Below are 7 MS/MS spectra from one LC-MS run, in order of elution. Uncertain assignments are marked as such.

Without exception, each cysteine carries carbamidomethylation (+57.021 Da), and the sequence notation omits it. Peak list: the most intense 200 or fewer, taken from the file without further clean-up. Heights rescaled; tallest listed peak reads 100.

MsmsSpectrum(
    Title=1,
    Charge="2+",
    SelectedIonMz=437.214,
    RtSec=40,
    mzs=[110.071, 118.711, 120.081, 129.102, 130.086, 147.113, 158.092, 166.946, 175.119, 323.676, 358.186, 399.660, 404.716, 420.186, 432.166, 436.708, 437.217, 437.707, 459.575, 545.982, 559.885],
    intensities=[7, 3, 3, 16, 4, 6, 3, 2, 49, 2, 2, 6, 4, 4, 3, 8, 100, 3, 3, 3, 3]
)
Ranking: not identified

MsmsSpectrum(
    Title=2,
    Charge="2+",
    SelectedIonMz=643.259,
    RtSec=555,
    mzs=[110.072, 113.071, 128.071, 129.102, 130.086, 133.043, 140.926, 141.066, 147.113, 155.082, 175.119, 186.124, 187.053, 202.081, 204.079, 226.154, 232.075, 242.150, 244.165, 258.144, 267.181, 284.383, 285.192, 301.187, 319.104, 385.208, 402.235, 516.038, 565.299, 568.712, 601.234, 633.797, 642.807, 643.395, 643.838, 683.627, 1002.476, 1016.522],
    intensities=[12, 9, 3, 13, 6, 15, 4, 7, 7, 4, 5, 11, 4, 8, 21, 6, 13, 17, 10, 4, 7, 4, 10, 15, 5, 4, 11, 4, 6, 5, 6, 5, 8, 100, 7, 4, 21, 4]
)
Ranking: unknown

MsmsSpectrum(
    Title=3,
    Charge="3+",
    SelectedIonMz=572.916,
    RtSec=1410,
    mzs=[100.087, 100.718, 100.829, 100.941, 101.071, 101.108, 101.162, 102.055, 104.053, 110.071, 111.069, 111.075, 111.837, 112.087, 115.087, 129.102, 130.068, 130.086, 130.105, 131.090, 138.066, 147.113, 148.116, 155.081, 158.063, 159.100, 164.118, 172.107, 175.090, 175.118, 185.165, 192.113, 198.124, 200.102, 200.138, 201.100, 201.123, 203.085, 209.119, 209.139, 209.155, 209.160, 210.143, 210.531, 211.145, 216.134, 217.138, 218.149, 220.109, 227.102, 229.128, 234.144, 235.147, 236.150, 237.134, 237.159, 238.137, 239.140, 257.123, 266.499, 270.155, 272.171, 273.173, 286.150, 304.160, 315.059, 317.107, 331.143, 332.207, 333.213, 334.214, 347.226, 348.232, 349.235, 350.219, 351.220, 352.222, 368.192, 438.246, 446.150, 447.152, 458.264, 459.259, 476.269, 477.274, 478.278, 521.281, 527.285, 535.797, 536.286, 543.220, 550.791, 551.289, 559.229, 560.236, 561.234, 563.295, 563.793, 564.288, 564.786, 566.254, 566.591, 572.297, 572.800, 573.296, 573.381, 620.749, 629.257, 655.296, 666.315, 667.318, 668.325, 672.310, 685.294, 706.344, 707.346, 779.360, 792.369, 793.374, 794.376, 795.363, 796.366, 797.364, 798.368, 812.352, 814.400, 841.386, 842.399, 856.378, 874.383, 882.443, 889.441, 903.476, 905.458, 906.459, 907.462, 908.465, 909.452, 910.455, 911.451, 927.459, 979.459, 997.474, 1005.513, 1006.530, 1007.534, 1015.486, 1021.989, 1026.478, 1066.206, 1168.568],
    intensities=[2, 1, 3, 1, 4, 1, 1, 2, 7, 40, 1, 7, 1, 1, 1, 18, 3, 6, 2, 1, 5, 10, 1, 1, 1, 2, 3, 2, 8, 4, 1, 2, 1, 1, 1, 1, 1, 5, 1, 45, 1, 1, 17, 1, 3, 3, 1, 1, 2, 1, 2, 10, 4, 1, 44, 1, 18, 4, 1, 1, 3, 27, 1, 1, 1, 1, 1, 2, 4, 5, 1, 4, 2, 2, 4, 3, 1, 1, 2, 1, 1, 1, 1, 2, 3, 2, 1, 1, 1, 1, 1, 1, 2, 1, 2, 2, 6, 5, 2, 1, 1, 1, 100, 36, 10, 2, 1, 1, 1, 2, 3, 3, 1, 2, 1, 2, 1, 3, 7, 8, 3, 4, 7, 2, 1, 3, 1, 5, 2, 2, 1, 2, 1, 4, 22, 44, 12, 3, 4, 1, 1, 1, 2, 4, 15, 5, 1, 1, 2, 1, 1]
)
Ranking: no peptide assigned

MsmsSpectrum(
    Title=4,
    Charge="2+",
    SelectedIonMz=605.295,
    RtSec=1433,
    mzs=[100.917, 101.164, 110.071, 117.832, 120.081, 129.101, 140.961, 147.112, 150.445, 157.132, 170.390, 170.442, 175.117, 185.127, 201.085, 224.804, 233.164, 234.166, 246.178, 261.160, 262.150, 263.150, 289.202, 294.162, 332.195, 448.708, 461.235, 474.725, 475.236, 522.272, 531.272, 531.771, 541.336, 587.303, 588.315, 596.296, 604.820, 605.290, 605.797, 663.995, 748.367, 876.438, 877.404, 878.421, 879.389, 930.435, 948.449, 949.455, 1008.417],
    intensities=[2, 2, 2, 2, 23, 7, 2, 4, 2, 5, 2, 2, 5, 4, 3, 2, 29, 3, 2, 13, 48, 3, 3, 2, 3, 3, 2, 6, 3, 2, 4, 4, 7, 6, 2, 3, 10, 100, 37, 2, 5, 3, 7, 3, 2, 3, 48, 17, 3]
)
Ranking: no confident match

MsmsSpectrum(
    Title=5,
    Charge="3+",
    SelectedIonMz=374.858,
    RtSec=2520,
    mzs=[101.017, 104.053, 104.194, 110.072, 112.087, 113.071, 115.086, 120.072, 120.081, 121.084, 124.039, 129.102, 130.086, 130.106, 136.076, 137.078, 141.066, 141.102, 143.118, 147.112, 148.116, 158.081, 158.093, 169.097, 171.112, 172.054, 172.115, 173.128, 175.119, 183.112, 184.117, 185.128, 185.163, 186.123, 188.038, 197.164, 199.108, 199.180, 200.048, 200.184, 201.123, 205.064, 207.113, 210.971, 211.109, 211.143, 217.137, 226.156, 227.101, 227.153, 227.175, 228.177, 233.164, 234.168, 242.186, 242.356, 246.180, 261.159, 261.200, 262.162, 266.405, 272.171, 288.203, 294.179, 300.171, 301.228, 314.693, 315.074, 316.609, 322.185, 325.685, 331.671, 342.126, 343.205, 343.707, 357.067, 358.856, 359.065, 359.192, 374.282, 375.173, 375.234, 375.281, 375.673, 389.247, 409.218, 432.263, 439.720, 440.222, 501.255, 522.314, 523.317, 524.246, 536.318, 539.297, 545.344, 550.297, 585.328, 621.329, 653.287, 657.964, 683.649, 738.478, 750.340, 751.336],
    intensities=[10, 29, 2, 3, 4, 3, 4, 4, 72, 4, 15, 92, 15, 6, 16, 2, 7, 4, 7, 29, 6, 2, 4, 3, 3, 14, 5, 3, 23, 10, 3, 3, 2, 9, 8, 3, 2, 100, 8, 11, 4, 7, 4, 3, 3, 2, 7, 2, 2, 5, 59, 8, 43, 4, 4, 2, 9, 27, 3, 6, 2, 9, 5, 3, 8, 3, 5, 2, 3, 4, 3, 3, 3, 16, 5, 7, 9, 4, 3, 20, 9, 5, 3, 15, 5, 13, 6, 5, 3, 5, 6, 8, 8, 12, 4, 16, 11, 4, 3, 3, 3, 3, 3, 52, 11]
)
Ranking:
1. MLKPEDSFR 0.98
Fragment annotation:
* 104.053 = M immonium
* 112.087 = R-NH3 immonium
* 120.081 = F immonium
* 121.084 = F immonium 13C
* 158.093 = y1-NH3
* 175.119 = y1
* 217.137 = a2
* 322.185 = y2
* 342.126 = PED internal
* 409.218 = y3
* 439.720 = y7²⁺
* 440.222 = y7²⁺ 13C
* 524.246 = y4
* 653.287 = y5
* 750.340 = y6

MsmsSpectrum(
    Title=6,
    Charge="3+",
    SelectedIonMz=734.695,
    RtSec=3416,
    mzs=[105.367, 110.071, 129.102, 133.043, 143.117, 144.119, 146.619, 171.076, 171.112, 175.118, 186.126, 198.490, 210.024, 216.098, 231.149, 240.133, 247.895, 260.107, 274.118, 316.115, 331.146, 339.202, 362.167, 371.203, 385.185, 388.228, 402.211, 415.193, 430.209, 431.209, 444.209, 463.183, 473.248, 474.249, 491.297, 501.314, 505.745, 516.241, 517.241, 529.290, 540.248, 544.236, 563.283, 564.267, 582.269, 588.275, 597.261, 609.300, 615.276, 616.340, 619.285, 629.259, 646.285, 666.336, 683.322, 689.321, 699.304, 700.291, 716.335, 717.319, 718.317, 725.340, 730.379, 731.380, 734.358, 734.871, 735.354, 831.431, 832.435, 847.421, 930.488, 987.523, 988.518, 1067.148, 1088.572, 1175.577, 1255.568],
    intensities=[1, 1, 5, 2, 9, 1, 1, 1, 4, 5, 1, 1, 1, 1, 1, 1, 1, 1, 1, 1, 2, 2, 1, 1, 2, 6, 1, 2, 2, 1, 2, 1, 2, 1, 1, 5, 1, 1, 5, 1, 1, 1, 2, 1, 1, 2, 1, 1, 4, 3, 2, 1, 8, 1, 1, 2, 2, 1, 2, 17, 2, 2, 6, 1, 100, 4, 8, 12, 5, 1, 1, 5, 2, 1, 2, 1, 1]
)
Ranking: no peptide assigned

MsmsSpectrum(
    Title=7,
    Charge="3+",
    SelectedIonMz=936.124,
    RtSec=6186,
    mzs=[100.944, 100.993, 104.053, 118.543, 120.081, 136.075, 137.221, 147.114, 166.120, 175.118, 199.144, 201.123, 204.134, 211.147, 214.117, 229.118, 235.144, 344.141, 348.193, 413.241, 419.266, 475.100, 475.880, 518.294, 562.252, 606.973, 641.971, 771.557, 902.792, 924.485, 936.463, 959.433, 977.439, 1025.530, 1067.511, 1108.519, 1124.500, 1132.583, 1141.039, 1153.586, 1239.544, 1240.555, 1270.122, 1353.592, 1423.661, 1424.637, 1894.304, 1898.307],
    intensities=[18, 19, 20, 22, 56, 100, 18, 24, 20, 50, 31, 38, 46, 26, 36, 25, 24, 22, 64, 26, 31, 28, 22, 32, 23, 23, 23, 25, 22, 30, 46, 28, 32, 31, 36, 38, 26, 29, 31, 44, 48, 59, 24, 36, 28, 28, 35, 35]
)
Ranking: unknown

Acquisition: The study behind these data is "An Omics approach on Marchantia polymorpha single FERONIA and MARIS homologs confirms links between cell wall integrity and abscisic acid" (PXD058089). Species sampled: Marchantia polymorpha. Recorded for this sample: run type: fraction series; material: thallus with rhizoids; pooled conditions: Tak-1, Tak-2, Mpfer-1, Mpmri-1; extract: strong cation exchange fractionation; fraction: SCX fraction 8. Enzymatic digestion was performed using trypsin. Measured on Q Exactive Plus (HCD).